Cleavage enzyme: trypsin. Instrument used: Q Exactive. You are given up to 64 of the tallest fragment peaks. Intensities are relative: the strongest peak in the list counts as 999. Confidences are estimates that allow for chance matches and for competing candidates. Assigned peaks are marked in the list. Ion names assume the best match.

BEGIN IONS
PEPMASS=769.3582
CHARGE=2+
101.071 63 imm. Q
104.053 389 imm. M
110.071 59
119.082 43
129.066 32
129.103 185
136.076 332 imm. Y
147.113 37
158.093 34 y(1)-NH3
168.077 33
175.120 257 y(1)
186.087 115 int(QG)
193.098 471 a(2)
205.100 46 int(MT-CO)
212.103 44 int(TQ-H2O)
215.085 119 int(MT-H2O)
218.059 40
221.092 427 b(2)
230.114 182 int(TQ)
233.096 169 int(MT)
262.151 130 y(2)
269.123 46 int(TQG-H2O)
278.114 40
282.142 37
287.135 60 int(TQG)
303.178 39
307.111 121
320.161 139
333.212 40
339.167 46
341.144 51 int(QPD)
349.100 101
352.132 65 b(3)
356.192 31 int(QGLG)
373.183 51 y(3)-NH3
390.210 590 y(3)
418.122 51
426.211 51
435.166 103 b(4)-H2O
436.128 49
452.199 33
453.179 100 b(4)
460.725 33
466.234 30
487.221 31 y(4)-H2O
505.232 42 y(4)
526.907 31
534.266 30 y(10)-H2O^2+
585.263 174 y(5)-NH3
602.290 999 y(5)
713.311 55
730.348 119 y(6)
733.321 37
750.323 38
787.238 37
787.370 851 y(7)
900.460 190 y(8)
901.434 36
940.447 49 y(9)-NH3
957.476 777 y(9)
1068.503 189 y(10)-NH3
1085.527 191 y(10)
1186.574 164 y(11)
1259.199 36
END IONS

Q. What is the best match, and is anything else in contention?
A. GYMTQGLGQPDQSR
Conf.: 99%
Could also be: none in contention

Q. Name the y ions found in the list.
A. y1, y2, y3, y4, y5, y6, y7, y8, y9, y10 and y11.

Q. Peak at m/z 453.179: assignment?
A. m/z 453.179 = b(4); the first 4 residues (GYMT), charge 1+.

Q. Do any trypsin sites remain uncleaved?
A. Count: 0.

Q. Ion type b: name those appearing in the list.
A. b2, b3 and b4.